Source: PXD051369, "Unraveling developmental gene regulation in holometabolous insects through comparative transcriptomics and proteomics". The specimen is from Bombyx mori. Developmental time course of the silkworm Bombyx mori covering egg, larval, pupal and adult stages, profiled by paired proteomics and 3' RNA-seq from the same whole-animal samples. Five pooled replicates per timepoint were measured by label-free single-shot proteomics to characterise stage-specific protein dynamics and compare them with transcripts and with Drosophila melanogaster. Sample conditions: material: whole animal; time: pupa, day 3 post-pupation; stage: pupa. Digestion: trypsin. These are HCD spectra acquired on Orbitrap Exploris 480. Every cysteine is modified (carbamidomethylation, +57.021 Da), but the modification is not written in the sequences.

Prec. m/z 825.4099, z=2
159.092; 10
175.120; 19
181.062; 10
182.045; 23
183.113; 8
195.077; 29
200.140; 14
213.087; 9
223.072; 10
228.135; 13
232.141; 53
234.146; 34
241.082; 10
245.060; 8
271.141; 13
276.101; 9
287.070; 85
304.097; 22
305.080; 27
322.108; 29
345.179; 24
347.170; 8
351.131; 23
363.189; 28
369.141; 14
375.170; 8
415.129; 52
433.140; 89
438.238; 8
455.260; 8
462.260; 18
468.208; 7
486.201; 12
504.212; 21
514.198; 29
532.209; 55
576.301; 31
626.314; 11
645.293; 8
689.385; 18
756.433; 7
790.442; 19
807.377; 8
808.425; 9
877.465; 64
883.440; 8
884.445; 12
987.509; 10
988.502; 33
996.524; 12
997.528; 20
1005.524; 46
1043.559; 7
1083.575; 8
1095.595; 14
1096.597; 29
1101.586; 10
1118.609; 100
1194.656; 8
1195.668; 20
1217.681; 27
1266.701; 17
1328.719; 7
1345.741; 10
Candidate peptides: {"[+42.0106]-DM[+15.9949]QVLQSTLNVESK": 0.80, "none of these": 0.20}
Neutral mass: 1648.805 Da
Interpreted peaks: 234.146 is y2 +SK, 363.189 is y3 +E, 462.260 is y4 +V, 576.301 is y5 +N, 689.385 is y6 +L, 877.465 is y8 +ST, 1005.524 is y9 +Q, 1118.609 is y10 +L, 1217.681 is y11 +V, 1345.741 is y12 +Q, 305.080 is b2 +[+42.0106]-DM[+15.9949], 433.140 is b3 +Q, 532.209 is b4 +V, 645.293 is b5 +L, 345.179 is y3-H2O, 987.509 is y9-H2O, 988.502 is y9-NH3, 1101.586 is y10-NH3, 1328.719 is y12-NH3, 241.082 is b2-CH4SO, 287.070 is b2-H2O, 369.141 is b3-CH4SO, 415.129 is b3-H2O, 468.208 is b4-CH4SO, 514.198 is b4-H2O, 504.212 is a4, 200.140 is int. QV-CO, 228.135 is int. QV, 276.101 is int. M[+15.9949]Q, 375.170 is int. M[+15.9949]QV